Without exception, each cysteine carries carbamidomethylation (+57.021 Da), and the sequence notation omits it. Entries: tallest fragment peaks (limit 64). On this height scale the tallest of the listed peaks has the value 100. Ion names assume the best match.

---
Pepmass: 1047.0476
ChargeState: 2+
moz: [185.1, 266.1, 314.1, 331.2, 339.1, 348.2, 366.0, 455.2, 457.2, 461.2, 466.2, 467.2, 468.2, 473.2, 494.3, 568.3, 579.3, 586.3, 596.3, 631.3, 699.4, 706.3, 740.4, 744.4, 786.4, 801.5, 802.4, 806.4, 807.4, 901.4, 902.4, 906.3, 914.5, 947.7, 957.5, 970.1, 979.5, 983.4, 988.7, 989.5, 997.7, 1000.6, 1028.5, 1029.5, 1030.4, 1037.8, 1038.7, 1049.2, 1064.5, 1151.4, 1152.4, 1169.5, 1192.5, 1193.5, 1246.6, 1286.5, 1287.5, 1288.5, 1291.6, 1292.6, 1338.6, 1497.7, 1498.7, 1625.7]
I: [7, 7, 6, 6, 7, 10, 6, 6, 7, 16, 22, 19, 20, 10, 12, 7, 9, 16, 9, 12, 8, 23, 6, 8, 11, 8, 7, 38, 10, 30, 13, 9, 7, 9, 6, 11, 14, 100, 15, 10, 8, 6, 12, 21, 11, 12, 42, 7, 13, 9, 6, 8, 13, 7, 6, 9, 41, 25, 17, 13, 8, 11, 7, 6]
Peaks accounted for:
468.2: y4
596.3: y5 +Q
806.4: y7 +PI
1029.5: y9 +SK(+8.01)
1192.5: y10 +Y
914.5: y15 2+
997.7: y16 2+ +R(+10.01)
494.3: b4
786.4: b6 +EY
901.4: b7 +D
1064.5: b8 +Y
1151.4: b9 +S
1287.5: b10 +K(+8.01)
1497.7: b12 +PI
1625.7: b13 +Q
970.1: b16 2+ +GQQ
579.3: y5-NH3
988.7: y16-H2O 2+
466.2: a4
1037.8: parent-H2O 2+
807.4: y7 isotope
902.4: b7 isotope
1030.4: y9 isotope
1152.4: b9 isotope
1193.5: y10 isotope
1288.5: b10 isotope
1498.7: b12 isotope
Suggested sequence: VR(+10.01)IDEYDYSK(+8.01)PIQGQQK(+8.01), probability 0.99
Molecular formula: C73[13C]18H143N17[15N]8O30
Calculated mass: 2092.0799 Da
Precursor error: +0.3 ppm
Matched intensity: 45%
Backbone bonds with an ion: 11 of 16
Protein: Succinate dehydrogenase [ubiquinone] flavoprotein subunit, mitochondrial (SDHA, P31040)
Protein's organism: Homo sapiens
Neutral mass: 2092.081 Da
Order taken from the database: I3-D4, E5-Y6, P11-I12, G14-Q16

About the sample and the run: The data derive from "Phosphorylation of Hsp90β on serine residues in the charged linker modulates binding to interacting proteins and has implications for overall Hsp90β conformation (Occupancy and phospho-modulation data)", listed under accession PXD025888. Source organism: Homo sapiens. Instrument for these spectra: Orbitrap Fusion. The fragment scans are low resolution (about ±0.5 m/z).